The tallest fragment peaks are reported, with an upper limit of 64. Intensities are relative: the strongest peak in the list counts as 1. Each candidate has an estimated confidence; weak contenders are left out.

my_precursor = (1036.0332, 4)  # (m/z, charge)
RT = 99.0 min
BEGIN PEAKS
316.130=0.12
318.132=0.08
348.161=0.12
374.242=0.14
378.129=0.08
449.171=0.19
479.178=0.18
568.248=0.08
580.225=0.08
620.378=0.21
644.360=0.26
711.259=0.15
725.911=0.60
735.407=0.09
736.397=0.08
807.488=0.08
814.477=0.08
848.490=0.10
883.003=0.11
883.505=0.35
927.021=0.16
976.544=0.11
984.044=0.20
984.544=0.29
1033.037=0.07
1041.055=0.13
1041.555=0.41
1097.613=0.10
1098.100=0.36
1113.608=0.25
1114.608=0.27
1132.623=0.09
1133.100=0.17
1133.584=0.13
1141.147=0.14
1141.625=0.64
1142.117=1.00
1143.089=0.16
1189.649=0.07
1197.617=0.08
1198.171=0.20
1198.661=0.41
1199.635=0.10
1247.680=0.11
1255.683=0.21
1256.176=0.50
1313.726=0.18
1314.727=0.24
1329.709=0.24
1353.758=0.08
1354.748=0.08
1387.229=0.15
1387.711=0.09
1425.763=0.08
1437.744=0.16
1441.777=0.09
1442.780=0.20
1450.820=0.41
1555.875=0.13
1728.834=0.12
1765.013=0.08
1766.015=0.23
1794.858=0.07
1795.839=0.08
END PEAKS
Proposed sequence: SM(+15.99)ILEDLESALAEHAPAPQEVNSELPPLTIDGIPVSVDK
Match probability: 60%
Ion assignments: b3 (348.161) | y6 (644.360) | y14++ (725.911) | y8 (814.477) | y13 (1353.758) | y14 (1450.820) | b17 (1794.858)

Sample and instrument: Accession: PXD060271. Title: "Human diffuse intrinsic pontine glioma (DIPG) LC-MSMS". Species: Homo sapiens. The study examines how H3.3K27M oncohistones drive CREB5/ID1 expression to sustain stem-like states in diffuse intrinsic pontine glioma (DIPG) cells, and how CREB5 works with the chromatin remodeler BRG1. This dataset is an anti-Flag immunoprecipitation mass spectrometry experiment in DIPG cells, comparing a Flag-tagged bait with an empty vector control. The peptides result from digestion with trypsin. Which instrument and fragmentation? Q Exactive HF and HCD.